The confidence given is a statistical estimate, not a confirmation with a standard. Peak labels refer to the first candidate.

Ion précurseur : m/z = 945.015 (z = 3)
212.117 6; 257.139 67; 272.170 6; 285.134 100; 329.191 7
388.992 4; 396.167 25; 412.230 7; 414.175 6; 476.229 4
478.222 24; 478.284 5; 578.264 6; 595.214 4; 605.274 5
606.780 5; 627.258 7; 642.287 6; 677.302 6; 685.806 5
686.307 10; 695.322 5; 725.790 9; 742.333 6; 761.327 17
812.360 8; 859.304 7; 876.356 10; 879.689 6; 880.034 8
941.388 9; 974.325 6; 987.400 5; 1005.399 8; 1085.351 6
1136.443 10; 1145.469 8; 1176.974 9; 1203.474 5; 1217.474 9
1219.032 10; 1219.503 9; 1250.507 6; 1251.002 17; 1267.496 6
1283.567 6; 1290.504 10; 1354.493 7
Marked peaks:
272.170	y2
329.191	y3
476.229	y4
605.274	y5
859.304	y7
974.325	y8
285.134	b2
414.175	b3
627.258	b11++
412.230	y4-CH4SO
761.327	y7-H3PO4
876.356	y8-H3PO4
1005.399	y9-H3PO4
1085.351	y9-H2O
1136.443	y10-H3PO4
1267.496	y11-H3PO4
1354.493	y12-H3PO4
396.167	b3-H2O
478.222	b9-H3PO4++
578.264	b11-H3PO4++
606.780	b12-H3PO4++
1283.567	b13-H3PO4
642.287	b13-H3PO4++
685.806	b14-H3PO4++
725.790	b14-H2O++
257.139	a2
Suggested sequence: HFESTGRAS[Phospho]AEGASMMEDSS[Phospho]EM[Oxidation]GPR (30%) or HFES[Phospho]TGRASAEGASMMEDSS[Phospho]EM[Oxidation]GPR (20%) or HFESTGRAS[Phospho]AEGASMMEDS[Phospho]SEM[Oxidation]GPR (20%) or HFES[Phospho]TGRASAEGASMMEDS[Phospho]SEM[Oxidation]GPR (15%) or none of these (15%)

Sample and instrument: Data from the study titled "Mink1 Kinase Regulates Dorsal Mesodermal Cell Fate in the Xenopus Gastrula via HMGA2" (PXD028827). The sample was prepared from Xenopus tropicalis. Sample details: material: whole embryo lysate, soluble fraction; genotype: mink1 crispant; treatment: Cas9 with mink1 sgRNA injection; time: stage 10. Instrument of acquisition: LTQ Orbitrap Elite.